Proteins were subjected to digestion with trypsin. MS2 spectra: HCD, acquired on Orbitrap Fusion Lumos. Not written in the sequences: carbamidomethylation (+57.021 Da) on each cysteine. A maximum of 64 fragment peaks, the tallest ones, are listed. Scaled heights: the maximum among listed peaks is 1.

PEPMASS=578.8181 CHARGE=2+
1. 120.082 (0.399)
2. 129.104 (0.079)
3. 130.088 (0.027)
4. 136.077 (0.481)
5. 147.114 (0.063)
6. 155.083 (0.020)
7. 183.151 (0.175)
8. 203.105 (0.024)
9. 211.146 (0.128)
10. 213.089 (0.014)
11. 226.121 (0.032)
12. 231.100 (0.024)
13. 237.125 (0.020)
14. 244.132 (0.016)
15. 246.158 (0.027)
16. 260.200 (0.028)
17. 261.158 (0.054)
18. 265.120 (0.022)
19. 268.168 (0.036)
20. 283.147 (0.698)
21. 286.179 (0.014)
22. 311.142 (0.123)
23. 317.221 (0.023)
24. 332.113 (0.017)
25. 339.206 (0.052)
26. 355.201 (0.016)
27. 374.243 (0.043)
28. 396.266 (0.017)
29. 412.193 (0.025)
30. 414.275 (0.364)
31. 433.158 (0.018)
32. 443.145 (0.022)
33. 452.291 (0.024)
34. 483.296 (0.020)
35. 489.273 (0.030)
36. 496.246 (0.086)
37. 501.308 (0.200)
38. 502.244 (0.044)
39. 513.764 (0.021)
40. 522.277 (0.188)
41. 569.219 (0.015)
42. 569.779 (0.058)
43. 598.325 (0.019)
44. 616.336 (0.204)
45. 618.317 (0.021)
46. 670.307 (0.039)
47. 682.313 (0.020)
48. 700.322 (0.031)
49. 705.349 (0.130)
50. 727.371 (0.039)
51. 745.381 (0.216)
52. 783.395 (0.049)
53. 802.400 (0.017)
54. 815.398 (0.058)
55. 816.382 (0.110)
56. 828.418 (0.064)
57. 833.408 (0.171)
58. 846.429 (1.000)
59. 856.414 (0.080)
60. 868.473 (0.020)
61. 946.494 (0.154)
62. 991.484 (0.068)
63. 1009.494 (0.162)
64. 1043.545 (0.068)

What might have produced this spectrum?
LPIQSEDLNK, probability 99%

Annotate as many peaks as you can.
{"y(1)-H2O": 129.10, "y(1)-NH3": 130.09, "y(1)": 147.11, "a(2)": 183.15, "b(2)": 211.15, "y(2)-NH3": 244.13, "y(2)": 261.16, "internal SED": 332.11, "internal PIQ": 339.21, "y(3)": 374.24, "b(4)": 452.29, "y(4)": 489.27, "y(9)-NH3++": 513.76, "y(9)++": 522.28, "y(5)": 618.32, "internal PIQSED": 670.31, "y(6)": 705.35, "b(7)": 783.40, "y(7)-H2O": 815.40, "y(7)-NH3": 816.38, "y(7)": 833.41, "y(8)": 946.49, "y(9)": 1043.55}
Probable second peptide in the scan: FYTEDSPGLK, 2+, precursor 578.78. Ions: y(2) 260.20, b(2) 311.14, y(3) 317.22, b(3) 412.19, y(4) 414.28, y(5) 501.31, y(6) 616.34, y(7) 745.38, y(8) 846.43, y(9) 1009.49